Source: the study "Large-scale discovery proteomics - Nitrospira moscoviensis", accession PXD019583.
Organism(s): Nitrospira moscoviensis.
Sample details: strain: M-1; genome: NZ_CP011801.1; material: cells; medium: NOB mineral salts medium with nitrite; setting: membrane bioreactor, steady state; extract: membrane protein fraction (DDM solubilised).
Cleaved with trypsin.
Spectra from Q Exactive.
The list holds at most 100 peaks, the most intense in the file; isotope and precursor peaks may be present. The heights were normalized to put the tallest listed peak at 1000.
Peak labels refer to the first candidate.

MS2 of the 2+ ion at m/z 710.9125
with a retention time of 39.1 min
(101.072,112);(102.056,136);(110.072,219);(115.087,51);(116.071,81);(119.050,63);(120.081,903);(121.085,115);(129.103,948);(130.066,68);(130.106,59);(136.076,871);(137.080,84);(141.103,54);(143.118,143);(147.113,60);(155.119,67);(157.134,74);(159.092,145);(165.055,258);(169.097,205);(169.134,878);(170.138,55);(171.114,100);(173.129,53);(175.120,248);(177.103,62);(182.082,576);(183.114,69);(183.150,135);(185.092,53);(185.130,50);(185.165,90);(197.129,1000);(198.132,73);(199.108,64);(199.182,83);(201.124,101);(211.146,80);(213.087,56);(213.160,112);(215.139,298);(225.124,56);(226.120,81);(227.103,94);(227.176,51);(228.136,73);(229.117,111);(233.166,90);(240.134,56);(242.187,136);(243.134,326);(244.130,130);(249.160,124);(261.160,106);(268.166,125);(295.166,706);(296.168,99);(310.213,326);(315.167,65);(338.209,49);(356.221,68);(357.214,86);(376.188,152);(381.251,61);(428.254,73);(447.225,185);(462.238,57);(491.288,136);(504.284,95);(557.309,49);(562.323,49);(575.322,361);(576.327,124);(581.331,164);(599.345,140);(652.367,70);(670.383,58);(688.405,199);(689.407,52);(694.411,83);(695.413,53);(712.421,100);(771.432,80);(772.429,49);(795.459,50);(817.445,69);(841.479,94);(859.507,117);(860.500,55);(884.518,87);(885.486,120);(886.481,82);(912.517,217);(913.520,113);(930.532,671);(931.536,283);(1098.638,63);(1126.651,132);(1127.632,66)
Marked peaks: 102.06 a1+, 120.08 imm F, 121.09 imm F iso1, 136.08 imm Y, 137.08 imm Y iso1, 182.08 y1+, 215.14 a2+, 225.12 b2-H2O+, 243.13 b2+, 268.17 int(APV), 295.17 y2+, 296.17 y2+ iso1, 310.21 int(PVL), 338.21 b3-H2O+, 356.22 b3+, 357.21 int(LKD), 376.19 int(DLF), 381.25 int(APVL), 447.23 int(DLFA), 491.29 y4+, 504.28 int(KDLF), 562.32 y5+, 581.33 b5-H2O+, 599.35 b5+, 694.41 b6-H2O+, 695.41 b6-H2O+ iso1, 841.48 b7-H2O+, 912.52 b8-H2O+, 913.52 b8-H2O+ iso1, 930.53 b8+, 931.54 b8+ iso1, 1126.65 b10+
Top candidate: ELLKDLFAPVLY
Estimated confidence: near certain
PTMs: none
Error: +6.4 ppm
Intensity explained: 45%
Cleavages seen: 7 of 11
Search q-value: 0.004
Organism: Nitrospira moscoviensis